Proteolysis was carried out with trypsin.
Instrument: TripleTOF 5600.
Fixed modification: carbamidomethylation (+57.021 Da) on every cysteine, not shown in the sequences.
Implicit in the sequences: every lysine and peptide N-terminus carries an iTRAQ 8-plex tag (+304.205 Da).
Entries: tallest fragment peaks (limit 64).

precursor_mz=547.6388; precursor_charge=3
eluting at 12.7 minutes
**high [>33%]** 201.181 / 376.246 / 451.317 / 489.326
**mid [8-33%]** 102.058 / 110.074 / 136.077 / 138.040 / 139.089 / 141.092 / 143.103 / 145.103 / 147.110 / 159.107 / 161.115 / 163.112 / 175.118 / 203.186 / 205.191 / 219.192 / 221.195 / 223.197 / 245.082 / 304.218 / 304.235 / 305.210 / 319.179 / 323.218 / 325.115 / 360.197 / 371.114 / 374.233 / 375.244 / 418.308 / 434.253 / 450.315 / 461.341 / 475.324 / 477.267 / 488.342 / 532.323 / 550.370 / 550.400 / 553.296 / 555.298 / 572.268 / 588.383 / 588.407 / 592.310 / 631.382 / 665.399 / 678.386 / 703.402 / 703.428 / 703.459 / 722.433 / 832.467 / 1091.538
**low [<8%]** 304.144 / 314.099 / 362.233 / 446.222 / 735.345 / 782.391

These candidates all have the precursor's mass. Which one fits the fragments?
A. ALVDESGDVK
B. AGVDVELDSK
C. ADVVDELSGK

Option A.

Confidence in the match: high
Annotation: 451.32 -> y1 +K, 722.43 -> y4 +GDV, 376.25 -> b1 +A, 489.33 -> b2 +L, 588.41 -> b3 +V, 703.43 -> b4 +D, 832.47 -> b5 +E, 1091.54 -> b8 +SGD, 461.34 -> a2, 305.21 -> tag ion